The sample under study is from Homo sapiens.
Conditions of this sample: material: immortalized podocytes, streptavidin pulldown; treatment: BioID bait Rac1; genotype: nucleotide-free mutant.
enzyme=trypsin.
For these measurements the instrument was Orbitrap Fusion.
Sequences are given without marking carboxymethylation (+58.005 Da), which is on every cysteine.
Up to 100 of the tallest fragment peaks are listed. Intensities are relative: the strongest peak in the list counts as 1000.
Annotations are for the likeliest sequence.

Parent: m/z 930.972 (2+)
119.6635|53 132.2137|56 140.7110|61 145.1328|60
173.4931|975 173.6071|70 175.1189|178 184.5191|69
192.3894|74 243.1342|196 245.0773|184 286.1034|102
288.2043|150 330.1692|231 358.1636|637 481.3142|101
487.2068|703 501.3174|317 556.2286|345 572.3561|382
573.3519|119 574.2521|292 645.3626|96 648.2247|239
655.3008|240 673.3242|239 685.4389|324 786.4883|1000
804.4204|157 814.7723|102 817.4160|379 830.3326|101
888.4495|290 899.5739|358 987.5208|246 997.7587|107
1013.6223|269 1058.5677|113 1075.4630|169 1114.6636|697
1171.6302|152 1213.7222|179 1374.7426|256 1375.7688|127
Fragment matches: [(175.12, "y1"), (288.20, "y2"), (501.32, "y4"), (572.36, "y5"), (685.44, "y6"), (786.49, "y7"), (899.57, "y8"), (1013.62, "y9"), (1114.66, "y10"), (1213.72, "y11"), (1374.74, "y12"), (245.08, "b2"), (358.16, "b3"), (487.21, "b4"), (648.22, "b5"), (1075.46, "b9"), (830.33, "b7-H2O"), (330.17, "a3"), (243.13, "int. EL")]
Rank 1: (fo)-SELECVTNITLANVIR
Confidence in the match: more likely than not, 80%
Competing matches: S(fo)ELECVTNITLANVIR - less likely, 10%
These differ only in where the modification sits.
Protein match: Actin-binding protein WASF2 (WASF2, Q9Y6W5) | Measured neutral mass: 1859.929 Da